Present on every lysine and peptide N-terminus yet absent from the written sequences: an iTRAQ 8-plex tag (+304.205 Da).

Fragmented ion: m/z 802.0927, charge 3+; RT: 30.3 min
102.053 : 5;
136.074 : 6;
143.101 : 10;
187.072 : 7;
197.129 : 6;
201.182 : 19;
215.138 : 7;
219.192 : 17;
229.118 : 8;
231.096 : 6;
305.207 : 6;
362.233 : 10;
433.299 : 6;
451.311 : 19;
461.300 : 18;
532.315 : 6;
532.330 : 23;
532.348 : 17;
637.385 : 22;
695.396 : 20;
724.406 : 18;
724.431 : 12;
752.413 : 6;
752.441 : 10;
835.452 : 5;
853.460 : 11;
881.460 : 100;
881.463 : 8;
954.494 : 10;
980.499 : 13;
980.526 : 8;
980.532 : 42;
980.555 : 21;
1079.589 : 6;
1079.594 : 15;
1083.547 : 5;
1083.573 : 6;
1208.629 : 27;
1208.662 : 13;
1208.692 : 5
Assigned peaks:
mz,ion
451.311,y1
637.385,y3
724.406,y4
853.460,y5
954.494,y6
1083.547,y7
362.233,b1
461.300,b2
532.348,b3
695.396,b4
752.413,b5
881.463,b6
980.532,b7
1079.594,b8
1208.662,b9
835.452,y5-H2O
433.299,a2
724.431,a5
187.072,GE internal
229.118,EV internal
231.096,ET internal
102.053,immonium E
136.074,immonium Y
Proposed peptides:
1) GVAYGEVVEIETESGEK, probability 0.99
Calculated monoisotopic mass: 2403.2631 Da
Precursor mass error: -2.8 ppm
Bonds covered: 15 of 16
Observed mass: 2403.256 Da

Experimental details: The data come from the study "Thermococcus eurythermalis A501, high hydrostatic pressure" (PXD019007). Sample origin: Thermococcus eurythermalis. Protein cleavage by trypsin. Run on TripleTOF 5600.